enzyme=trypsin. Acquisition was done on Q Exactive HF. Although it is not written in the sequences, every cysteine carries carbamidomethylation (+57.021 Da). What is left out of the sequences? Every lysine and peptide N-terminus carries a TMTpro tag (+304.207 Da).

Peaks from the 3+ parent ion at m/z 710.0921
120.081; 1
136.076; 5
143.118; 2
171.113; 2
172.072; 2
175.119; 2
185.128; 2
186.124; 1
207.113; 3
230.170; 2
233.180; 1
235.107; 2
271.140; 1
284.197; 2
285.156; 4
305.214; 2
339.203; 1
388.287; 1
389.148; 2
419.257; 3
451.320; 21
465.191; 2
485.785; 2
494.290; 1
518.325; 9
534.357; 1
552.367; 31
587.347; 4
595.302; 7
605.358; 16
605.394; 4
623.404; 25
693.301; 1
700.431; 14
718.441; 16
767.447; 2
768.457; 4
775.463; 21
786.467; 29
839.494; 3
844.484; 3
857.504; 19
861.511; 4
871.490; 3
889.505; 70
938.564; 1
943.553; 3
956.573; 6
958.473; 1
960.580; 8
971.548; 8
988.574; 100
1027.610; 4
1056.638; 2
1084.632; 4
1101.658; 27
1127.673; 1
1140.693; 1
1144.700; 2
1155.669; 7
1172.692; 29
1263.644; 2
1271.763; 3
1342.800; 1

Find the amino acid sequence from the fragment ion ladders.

Precursor: m/z 710.0921; charge: 3+; neutral mass: 2127.254 Da.

The y series goes from the C-terminus, and its starting value is water plus a proton (19.018):
y1 451.320: +432.302 = K(+304.21)
y2 552.367: +101.047 = T
y3 623.404: +71.037 = A
y4 786.467: +163.063 = Y
y5 857.504: +71.037 = A
y6 956.573: +99.069 = V
y7 1027.610: +71.037 = A
y8 1140.693: +113.083 = L/I
Delta (MH+ - last y): 987.57 = a gap, left open

b series read N-terminus first; origin at a proton (1.007):
b1 419.257: +418.250 = N with the terminal +304.21
b2 518.325: +99.068 = V
b3 605.358: +87.033 = S
b4 718.441: +113.083 = L/I
b5 775.463: +57.022 = G
b6 889.505: +114.042 = N
b7 988.574: +99.069 = V
b8 1101.658: +113.084 = L/I
b9 1172.692: +71.034 = A
b10 1271.763: +99.071 = V
b11 1342.800: +71.037 = A

Record: peptide NVSLGNVLAVAYATK, matched; mass 2127.255 Da, calculated. The mass differences alone cannot distinguish L from I.

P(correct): 99%
Explained peaks: 988.574 (b7), 889.505 (b6), 552.367 (y2), 1172.692 (b9), 786.467 (y4), 1101.658 (b8), 623.404 (y3), 775.463 (b5), 451.320 (y1), 857.504 (y5), 605.358 (b3), 718.441 (b4), 700.431 (b4-H2O), 518.325 (b2), 971.548 (b7-NH3), 960.580 (a7), 1155.669 (b9-NH3), 956.573 (y6), 136.076 (imm. Y), 1027.610 (y7), 1084.632 (b8-NH3), 587.347 (b3-H2O), 768.457 (y4-H2O), 285.156 (int(LGN)), 861.511 (a6), 605.394 (y3-H2O), 871.490 (b6-H2O), 1271.763 (b10), 839.494 (y5-H2O), 419.257 (b1), 207.113 (int(AY-CO)), 305.214 (cleaved tag), 185.128 (int(LA)), 1144.700 (a9), 235.107 (int(AY)), 143.118 (int(LG-CO)), 171.113 (int(LG)), 172.072 (int(GN)), 284.197 (int(VLA)), 534.357 (y2-H2O), 1342.800 (b11), 1140.693 (y8), 938.564 (y6-H2O), 271.140 (int(GNV))